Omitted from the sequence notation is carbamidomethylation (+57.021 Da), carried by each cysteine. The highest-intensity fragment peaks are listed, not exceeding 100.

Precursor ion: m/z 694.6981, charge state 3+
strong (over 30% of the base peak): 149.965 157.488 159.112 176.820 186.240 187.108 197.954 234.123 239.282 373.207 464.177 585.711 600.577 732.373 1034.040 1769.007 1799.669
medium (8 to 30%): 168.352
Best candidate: SVVLMSHLGRPDGNFVPEK
Reliability: 60%
Observed mass: 2081.072 Da
Peak identities: {"y3 +PEK": 373.207, "b2 +SV": 187.108, "b14^2+": 732.373, "a2": 159.112}

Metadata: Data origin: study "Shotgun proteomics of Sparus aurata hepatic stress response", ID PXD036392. The sample was taken from Sparus aurata. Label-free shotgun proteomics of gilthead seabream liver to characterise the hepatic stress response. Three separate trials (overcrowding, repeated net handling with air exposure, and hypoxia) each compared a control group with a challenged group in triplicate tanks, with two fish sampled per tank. Sample details: material: liver; trial: net handling; time: 45 days. The peptides result from digestion with trypsin. For these measurements the instrument was Q Exactive.